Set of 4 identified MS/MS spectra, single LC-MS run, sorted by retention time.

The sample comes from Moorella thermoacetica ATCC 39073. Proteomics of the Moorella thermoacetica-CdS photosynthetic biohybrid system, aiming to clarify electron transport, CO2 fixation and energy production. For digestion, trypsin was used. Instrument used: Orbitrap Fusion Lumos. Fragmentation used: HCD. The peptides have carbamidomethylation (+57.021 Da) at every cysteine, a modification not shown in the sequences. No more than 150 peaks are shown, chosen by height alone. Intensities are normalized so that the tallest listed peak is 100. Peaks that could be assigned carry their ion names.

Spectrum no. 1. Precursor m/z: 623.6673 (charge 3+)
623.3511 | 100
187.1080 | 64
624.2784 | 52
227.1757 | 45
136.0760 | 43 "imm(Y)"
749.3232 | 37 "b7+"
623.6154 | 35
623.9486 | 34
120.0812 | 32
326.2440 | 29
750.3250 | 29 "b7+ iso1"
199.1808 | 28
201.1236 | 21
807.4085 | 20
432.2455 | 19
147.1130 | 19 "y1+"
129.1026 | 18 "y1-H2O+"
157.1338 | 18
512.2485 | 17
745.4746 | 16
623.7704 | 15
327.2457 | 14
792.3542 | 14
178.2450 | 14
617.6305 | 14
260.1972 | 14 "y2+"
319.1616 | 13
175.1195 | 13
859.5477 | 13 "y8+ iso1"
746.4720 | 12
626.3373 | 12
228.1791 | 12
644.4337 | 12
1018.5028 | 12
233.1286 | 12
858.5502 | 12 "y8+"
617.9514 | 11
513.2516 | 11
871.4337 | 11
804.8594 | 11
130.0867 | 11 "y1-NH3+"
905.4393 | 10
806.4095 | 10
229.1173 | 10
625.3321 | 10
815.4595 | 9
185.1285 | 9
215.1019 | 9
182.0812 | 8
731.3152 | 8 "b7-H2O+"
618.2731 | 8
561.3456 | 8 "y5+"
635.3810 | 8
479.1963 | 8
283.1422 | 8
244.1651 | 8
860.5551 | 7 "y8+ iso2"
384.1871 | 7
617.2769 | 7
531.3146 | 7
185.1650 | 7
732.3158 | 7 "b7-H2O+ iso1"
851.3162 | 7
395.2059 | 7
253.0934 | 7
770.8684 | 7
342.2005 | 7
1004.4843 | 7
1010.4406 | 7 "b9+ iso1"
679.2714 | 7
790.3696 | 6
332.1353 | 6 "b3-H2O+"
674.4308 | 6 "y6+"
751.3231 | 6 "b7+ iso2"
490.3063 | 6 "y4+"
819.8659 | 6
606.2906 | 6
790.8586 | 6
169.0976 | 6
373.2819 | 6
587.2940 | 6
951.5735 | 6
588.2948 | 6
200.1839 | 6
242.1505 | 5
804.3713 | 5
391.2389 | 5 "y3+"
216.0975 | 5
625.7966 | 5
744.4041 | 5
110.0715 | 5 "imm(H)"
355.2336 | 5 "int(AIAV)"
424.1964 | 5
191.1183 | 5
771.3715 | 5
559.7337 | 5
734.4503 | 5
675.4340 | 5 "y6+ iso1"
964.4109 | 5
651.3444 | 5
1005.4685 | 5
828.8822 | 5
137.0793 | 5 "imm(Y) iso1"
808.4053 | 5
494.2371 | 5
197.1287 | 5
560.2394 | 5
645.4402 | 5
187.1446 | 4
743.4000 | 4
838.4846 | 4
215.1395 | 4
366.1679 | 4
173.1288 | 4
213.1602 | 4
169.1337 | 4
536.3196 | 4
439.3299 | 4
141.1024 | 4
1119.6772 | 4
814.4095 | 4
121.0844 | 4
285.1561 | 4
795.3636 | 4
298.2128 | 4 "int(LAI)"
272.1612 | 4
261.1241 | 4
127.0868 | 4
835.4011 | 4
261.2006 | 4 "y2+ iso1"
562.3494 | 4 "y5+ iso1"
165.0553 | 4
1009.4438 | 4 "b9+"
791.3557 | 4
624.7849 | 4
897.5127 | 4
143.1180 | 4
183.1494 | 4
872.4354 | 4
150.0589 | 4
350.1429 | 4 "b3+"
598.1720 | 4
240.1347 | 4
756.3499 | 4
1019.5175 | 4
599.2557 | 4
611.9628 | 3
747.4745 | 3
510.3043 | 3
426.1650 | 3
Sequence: HPDPSTNPYLAIAVMLK picked at isotope +2 (secure, 99%)

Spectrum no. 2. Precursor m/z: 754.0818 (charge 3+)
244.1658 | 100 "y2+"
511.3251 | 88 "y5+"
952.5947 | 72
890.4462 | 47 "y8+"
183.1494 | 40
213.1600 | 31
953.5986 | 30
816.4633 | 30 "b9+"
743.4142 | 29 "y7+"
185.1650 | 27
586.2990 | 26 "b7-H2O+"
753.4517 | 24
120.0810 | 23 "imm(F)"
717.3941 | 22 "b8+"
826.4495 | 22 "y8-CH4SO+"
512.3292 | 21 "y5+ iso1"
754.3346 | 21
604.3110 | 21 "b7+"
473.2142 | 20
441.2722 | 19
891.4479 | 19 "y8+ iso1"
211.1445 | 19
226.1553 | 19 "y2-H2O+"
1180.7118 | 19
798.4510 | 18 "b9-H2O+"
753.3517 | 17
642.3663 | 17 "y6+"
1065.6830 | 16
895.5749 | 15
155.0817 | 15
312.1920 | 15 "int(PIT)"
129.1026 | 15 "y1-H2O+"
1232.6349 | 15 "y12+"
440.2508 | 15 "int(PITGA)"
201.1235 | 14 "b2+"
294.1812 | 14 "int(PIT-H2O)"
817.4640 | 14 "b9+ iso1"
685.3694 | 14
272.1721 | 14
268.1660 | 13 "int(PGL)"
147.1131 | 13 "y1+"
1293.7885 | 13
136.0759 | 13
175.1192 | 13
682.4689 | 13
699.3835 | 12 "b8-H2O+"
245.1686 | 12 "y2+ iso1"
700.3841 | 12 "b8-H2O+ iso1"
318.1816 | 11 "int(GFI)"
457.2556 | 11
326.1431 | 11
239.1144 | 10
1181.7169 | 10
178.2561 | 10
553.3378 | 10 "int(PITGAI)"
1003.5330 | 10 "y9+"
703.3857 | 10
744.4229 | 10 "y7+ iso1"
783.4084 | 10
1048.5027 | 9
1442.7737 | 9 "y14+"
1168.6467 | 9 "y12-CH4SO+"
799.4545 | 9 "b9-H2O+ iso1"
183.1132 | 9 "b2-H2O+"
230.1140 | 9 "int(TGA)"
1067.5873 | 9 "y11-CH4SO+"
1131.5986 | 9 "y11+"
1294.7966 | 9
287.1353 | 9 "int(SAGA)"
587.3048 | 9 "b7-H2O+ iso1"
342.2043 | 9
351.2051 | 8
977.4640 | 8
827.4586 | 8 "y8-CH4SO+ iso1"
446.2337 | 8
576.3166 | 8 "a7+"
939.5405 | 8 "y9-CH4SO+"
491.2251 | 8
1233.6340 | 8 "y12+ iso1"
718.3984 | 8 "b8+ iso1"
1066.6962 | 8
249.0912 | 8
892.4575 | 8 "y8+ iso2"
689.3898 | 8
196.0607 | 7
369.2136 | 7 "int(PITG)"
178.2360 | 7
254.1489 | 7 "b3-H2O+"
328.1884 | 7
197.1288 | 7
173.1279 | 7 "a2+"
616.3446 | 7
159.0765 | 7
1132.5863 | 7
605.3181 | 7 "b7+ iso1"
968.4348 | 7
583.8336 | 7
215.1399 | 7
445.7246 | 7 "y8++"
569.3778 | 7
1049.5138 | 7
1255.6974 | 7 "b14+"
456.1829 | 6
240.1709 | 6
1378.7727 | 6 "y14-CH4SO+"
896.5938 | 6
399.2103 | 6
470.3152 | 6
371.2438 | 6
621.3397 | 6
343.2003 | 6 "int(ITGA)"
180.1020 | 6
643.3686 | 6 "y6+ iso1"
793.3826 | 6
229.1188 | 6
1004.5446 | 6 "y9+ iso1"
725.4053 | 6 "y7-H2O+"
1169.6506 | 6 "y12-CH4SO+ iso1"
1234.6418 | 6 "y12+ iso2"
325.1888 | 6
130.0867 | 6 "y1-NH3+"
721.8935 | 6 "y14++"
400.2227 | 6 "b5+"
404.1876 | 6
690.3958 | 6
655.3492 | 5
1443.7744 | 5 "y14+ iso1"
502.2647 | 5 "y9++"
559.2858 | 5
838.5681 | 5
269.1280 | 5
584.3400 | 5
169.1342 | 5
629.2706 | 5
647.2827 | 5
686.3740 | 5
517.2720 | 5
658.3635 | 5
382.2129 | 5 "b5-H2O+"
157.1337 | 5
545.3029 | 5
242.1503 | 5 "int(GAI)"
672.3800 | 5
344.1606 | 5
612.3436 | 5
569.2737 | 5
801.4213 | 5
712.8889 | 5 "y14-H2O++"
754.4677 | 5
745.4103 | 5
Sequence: LSAGAGFIVPITGAIM(+15.99)TMPGLPK picked at isotope +2 (secure, 99%)

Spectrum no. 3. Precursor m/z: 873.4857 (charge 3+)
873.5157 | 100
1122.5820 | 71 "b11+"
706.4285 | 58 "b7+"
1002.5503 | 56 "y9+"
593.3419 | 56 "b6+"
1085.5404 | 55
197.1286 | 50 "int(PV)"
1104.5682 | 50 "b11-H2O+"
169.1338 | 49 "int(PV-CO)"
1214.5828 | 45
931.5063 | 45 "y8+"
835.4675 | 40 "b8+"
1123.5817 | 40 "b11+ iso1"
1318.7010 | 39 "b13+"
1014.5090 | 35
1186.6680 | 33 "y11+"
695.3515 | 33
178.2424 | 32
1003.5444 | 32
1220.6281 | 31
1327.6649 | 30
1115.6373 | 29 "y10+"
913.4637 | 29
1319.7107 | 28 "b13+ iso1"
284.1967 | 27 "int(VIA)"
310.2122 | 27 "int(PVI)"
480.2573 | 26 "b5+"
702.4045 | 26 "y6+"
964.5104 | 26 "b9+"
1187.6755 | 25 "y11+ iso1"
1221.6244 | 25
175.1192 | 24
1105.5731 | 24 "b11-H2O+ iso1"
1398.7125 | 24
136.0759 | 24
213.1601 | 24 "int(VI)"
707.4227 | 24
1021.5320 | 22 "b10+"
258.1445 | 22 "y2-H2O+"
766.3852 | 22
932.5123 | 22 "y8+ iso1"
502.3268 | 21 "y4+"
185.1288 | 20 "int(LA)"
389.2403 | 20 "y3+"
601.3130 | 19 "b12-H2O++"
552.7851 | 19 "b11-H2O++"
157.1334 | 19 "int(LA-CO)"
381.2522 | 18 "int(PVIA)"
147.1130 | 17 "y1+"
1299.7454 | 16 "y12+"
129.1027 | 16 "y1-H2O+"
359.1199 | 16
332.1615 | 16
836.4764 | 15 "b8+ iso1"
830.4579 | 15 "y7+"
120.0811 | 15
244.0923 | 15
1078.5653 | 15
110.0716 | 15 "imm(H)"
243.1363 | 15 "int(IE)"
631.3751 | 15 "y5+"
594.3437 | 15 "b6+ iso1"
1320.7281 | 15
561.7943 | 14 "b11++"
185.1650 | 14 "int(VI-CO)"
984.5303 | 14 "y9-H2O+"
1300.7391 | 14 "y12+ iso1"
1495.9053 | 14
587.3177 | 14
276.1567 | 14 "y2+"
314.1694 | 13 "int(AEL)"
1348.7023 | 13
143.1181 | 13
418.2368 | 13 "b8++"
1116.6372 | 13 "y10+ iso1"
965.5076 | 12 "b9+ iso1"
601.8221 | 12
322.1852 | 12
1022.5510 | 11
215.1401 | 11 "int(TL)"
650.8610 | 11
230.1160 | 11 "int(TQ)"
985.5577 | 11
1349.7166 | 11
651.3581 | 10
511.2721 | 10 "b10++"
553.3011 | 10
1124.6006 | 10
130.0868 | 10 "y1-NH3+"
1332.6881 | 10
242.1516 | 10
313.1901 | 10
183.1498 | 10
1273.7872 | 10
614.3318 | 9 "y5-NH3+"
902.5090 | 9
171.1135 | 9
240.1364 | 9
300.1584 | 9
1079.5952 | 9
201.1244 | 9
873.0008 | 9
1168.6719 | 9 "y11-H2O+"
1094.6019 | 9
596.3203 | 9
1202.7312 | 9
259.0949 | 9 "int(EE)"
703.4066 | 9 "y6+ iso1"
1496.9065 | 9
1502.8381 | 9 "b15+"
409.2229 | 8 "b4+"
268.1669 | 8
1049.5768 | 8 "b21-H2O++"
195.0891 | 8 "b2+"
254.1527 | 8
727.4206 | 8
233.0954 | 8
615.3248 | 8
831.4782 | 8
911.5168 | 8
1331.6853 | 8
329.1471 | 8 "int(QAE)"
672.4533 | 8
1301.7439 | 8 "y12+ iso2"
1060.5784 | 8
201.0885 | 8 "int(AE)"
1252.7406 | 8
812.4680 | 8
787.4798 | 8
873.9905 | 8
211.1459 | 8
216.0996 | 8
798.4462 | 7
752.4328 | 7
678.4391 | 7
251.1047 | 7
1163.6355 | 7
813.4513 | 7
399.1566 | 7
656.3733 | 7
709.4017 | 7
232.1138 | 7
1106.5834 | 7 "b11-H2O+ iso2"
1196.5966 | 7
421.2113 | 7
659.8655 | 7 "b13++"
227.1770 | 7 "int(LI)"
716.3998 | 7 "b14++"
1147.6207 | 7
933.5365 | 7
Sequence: HGTLALIEEGTPVIALATQAELLEK picked at isotope +1 (secure, 99%)

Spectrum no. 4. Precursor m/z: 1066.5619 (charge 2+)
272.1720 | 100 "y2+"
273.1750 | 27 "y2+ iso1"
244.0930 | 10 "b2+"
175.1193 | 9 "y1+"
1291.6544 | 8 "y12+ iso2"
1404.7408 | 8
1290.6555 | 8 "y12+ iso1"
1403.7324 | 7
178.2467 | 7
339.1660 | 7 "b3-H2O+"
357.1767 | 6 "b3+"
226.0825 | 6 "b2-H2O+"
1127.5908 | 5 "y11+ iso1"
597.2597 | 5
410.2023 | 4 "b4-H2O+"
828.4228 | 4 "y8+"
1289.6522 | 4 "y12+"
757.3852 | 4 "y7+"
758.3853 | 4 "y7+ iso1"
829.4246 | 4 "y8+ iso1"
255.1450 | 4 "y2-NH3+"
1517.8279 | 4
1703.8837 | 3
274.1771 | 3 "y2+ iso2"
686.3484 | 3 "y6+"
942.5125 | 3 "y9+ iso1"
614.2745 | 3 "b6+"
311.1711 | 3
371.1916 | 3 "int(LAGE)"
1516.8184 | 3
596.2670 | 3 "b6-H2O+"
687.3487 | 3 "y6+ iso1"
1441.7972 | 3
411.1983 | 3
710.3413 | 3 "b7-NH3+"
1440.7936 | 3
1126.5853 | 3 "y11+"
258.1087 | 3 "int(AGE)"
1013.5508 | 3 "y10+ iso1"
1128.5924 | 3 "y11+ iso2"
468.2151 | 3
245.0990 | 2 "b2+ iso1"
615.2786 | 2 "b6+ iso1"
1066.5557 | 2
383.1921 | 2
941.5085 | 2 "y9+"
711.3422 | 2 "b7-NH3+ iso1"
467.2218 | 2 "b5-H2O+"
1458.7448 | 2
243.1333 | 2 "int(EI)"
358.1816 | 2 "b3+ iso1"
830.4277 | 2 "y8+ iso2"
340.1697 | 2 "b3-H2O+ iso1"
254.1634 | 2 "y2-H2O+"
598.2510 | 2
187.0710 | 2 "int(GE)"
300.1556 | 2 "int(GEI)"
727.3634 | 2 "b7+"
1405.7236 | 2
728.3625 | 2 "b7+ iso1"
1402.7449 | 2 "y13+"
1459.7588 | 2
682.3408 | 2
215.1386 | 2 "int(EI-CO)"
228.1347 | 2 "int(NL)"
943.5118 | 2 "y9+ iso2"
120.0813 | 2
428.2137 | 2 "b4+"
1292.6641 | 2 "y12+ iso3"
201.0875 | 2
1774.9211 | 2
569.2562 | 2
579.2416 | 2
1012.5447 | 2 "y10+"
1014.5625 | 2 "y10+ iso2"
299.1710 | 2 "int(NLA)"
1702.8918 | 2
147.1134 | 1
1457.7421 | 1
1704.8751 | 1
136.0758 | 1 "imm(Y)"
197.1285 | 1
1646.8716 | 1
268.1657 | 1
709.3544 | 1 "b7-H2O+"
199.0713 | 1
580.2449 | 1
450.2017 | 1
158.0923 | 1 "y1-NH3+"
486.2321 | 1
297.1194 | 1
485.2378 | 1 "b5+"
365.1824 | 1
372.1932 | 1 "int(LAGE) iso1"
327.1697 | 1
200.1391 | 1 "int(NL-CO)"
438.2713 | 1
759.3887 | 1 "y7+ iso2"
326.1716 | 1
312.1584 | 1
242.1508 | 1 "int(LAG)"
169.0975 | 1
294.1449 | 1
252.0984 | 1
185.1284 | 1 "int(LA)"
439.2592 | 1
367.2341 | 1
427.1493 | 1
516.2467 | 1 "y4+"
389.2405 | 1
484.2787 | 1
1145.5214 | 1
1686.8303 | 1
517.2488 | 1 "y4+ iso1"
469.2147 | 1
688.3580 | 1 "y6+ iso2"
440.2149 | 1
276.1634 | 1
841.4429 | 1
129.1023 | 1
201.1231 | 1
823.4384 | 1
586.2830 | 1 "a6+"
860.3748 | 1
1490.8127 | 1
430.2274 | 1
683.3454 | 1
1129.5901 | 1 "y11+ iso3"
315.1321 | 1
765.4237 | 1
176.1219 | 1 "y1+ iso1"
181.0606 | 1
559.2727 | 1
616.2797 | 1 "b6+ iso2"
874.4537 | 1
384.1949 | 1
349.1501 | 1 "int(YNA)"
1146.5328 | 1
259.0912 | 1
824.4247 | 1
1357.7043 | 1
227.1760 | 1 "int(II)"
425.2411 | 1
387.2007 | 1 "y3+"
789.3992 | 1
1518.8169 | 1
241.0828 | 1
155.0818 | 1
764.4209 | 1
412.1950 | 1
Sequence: ENLAGEIIYNALAAGLEDPR picked at isotope +3 (probable, 90%)